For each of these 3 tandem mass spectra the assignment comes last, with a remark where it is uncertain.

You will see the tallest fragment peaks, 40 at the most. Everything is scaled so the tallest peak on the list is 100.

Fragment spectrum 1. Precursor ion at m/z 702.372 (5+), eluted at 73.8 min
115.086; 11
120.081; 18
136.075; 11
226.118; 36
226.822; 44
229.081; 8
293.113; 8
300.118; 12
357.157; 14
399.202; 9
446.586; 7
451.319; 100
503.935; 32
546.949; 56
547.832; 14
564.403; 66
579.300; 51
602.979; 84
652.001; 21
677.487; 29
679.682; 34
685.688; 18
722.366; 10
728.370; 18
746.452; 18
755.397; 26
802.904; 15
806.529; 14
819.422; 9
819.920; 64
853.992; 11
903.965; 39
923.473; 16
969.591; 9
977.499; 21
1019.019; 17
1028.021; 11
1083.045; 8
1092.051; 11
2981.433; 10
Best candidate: (tmtpro)-K(tmtpro)YGHNEGDEPAFTQPQMYELIK(tmtpro)
How sure: 99%
Mods: a TMTpro tag on the N-terminus, a TMTpro tag on K1 and a TMTpro tag on K22
Molecular formula: C140[13C]21H246N32[15N]6O46S
Taxon: Bdellovibrio bacteriovorus
Peak labels: 451.319: y1 | 564.403: y2 | 677.487: y3 | 806.529: y4 | 969.591: y5 | 547.832: b4^2 | 446.586: b6^3 | 755.397: b8^2 | 503.935: b8^3 | 819.920: b9^2 | 546.949: b9^3 | 579.300: b10^3 | 903.965: b11^2 | 602.979: b11^3 | 977.499: b12^2 | 652.001: b12^3 | 1028.021: b13^2 | 685.688: b13^3 | 1092.051: b14^2 | 728.370: b14^3 | 1019.019: b13-H2O^2 | 1083.045: b14-H2O^2 | 226.118: internal-QP | 293.113: internal-YE | 357.157: internal-PQM | 120.081: imm(F) | 136.075: imm(Y)

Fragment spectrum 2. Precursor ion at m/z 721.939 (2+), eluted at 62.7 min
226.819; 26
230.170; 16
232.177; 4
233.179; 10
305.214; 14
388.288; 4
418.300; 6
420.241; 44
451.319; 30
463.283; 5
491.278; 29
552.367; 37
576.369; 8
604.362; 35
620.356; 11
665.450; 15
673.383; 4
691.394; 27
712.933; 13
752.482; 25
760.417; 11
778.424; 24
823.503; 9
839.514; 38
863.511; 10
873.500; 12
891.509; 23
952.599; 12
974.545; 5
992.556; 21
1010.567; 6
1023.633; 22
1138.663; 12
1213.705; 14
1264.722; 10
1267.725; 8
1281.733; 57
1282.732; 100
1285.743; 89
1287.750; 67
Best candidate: (tmtpro)-DALSSLTK(tmtpro)
How sure: 99%
Mods: a TMTpro tag on the N-terminus and a TMTpro tag on K8
Molecular formula: C51[13C]14H113N11[15N]4O20
Taxon: Bdellovibrio bacteriovorus
Peak labels: 451.319: y1 | 552.367: y2 | 665.450: y3 | 752.482: y4 | 839.514: y5 | 952.599: y6 | 1023.633: y7 | 420.241: b1 | 491.278: b2 | 604.362: b3 | 691.394: b4 | 778.424: b5 | 891.509: b6 | 992.556: b7 | 673.383: b4-H2O | 760.417: b5-H2O | 873.500: b6-H2O | 974.545: b7-H2O | 463.283: a2 | 576.369: a3 | 863.511: a6 | 712.933: prec-H2O^2 | 305.214: tag ion

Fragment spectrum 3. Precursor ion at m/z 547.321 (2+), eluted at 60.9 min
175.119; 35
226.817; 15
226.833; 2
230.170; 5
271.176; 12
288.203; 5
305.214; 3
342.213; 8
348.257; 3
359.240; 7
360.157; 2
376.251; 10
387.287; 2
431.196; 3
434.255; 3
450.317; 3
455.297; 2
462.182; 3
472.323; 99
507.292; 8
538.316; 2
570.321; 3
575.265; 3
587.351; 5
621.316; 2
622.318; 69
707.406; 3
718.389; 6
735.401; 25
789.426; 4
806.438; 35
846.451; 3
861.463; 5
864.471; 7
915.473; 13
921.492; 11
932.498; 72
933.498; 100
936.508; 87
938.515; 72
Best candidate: (tmtpro)-AMDIALR
How sure: 75%
Lower-ranked matches: (tmtpro)-AMDIAIR (20%)
Mass alone cannot separate the I and L versions.
Peak labels, assuming the first: 175.119: y1 | 288.203: y2 | 359.240: y3 | 472.323: y4 | 587.351: y5 | 718.389: y6 | 376.251: b1 | 507.292: b2 | 622.318: b3 | 735.401: b4 | 806.438: b5 | 271.176: y2-NH3 | 342.213: y3-NH3 | 455.297: y4-NH3 | 570.321: y5-NH3 | 348.257: a1 | 707.406: a4 | 538.316: prec-H2O^2 | 360.157: internal-MDI | 431.196: internal-MDIA | 305.214: tag ion

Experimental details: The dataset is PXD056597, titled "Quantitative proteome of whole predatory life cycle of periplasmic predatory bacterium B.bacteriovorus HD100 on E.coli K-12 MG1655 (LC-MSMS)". Species of origin: Bdellovibrio bacteriovorus HD100. Protease for the digest: trypsin. The peptides were measured on Orbitrap Fusion Lumos.